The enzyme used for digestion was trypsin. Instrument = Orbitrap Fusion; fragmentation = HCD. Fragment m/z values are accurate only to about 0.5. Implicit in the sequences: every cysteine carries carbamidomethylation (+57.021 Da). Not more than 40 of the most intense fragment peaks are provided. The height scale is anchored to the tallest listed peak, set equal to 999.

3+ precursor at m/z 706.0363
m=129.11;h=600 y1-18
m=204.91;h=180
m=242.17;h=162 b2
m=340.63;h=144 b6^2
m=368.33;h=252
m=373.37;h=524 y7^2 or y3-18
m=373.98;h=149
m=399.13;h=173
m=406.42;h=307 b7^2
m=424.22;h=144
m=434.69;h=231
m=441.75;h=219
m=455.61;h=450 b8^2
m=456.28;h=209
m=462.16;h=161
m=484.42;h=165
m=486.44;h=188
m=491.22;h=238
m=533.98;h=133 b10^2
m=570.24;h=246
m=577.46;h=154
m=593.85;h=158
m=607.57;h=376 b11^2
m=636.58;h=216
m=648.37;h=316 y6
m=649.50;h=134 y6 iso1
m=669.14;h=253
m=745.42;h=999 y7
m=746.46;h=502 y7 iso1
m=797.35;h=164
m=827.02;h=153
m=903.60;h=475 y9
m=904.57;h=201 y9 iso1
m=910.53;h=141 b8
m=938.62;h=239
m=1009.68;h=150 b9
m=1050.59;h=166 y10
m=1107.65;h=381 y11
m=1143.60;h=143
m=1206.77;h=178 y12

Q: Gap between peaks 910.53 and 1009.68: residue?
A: The peaks are 99.15 apart, matching valine (V) with residue mass 99.07.

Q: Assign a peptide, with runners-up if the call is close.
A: LKDVSHMVVGFGTPGEAMLK
Confidence: 0.99